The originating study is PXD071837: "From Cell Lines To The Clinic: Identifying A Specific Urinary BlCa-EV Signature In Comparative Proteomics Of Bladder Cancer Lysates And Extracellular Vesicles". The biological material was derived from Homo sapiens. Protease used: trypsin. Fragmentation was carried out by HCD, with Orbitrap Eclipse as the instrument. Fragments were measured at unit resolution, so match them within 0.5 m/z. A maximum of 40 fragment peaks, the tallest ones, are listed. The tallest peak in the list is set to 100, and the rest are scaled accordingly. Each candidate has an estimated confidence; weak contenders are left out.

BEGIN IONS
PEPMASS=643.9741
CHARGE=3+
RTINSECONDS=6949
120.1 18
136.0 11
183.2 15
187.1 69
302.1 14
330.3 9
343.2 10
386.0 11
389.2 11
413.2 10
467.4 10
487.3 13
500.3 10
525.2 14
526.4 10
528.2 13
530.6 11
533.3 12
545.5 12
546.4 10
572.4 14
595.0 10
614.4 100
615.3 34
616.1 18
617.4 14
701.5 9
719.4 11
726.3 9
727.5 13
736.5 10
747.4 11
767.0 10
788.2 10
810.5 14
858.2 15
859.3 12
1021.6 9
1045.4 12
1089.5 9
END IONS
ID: ADAEARAEFPEEARPDR (50%)
Observed mass: 1928.900 Da
Annotated peaks: 614.4: y5 or b6 | 187.1: b2 | 120.1: Imm-F | 343.2: b7++